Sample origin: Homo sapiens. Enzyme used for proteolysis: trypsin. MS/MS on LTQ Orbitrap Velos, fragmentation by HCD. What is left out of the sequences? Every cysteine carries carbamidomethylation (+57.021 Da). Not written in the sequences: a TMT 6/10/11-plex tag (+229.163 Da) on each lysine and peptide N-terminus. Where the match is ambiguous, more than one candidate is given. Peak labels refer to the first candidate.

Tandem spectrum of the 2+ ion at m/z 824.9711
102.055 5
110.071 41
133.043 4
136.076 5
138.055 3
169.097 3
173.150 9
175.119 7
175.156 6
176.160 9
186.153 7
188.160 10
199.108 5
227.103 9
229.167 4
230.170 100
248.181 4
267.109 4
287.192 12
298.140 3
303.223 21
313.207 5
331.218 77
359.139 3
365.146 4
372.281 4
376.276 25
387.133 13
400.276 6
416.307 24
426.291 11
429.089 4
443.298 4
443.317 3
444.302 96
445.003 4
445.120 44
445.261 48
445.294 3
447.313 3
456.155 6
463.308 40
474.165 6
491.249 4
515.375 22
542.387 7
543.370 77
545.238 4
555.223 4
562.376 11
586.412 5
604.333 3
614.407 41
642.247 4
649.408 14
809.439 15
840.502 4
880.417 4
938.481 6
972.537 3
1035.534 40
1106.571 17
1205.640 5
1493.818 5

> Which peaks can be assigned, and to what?
376.276 is y1+; 463.308 is y2+; 562.376 is y3+; 649.408 is y4+; 809.439 is y5+; 938.481 is y6+; 1035.534 is y7+; 1106.571 is y8+; 1205.640 is y9+; 331.218 is b1+; 444.302 is b2+; 543.370 is b3+; 614.407 is b4+; 840.502 is b6+; 445.294 is y2-H2O+; 426.291 is b2-H2O+; 303.223 is a1+; 416.307 is a2+; 515.375 is a3+; 586.412 is a4+; 169.097 is internal AP; 199.108 is internal PE-CO; 227.103 is internal PE; 298.140 is internal APE; 387.133 is internal PEC; 474.165 is internal PECS; 102.055 is E immonium; 133.043 is C(cam) immonium; 230.170 is cleaved tag

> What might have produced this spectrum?
TLVAPECSVSK [near certain]

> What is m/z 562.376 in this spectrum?
m/z 562.376 corresponds to y3+, i.e. the last 3 residues (VSK), charge 1+.

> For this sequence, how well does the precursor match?
The mass error is +0.3 ppm, as the calculated m/z is 824.9708.